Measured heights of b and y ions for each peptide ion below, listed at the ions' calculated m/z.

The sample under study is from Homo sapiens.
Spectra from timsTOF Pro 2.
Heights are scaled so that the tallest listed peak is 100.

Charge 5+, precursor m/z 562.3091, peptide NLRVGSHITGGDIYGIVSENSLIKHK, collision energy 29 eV
ion at 319.721, 35 y5(2+); ion at 384.235, 22 b3;
ion at 412.267, 36 y3; ion at 439.254, 26 b8(2+);
ion at 484.780, 60 y8(2+); ion at 489.778, 18 b9(2+);
ion at 518.288, 36 b10(2+); ion at 525.351, 22 y4;
ion at 528.296, 34 y9(2+); ion at 540.325, 18 b5;
ion at 546.799, 27 b11(2+); ion at 577.830, 100 y10(2+);
ion at 604.313, 79 b12(2+); ion at 627.357, 22 b6;
ion at 634.372, 35 y11(2+); ion at 638.435, 24 y5;
ion at 660.855, 33 b13(2+); ion at 662.883, 79 y12(2+);
ion at 725.467, 28 y6; ion at 742.386, 18 b14(2+);
ion at 744.414, 27 y13(2+); ion at 764.416, 11 b7;
ion at 770.897, 13 b15(2+); ion at 827.439, 20 b16(2+);
ion at 839.510, 18 y7; ion at 877.500, 17 b8;
ion at 968.552, 21 y8; ion at 1055.584, 17 y9;
ion at 1154.653, 15 y10; ion at 1207.618, 2 b12

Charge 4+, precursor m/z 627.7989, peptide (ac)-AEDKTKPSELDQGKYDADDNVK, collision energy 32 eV
ion at 331.161, 87 y6(2+); ion at 360.224, 100 y3;
ion at 475.251, 40 y4; ion at 486.219, 34 b4;
ion at 514.748, 75 b9(2+); ion at 562.765, 54 y10(2+);
ion at 587.267, 60 b5; ion at 590.278, 50 y5;
ion at 626.794, 88 y11(2+); ion at 628.804, 93 b11(2+);
ion at 661.315, 60 y6; ion at 715.362, 26 b6;
ion at 721.344, 64 b13(2+); ion at 740.849, 85 y13(2+);
ion at 776.342, 72 y7; ion at 805.371, 7 y14(2+);
ion at 812.415, 68 b7; ion at 897.413, 54 y16(2+);
ion at 899.447, 48 b8; ion at 939.405, 27 y8;
ion at 1124.522, 18 y10; ion at 1132.004, 69 b20(2+)

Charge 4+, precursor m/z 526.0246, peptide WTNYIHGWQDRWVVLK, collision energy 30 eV
ion at 260.197, 100 y2; ion at 288.134, 50 b2;
ion at 359.265, 18 y3; ion at 458.334, 37 y4;
ion at 522.303, 62 y8(2+); ion at 615.343, 40 y9(2+);
ion at 643.854, 15 y10(2+); ion at 712.383, 72 y11(2+);
ion at 768.925, 10 y12(2+); ion at 800.514, 55 y6;
ion at 850.457, 15 y13(2+); ion at 871.913, 10 b13(2+);
ion at 915.541, 12 y7; ion at 1229.679, 15 y9;
ion at 1286.700, 21 y10; ion at 1423.759, 29 y11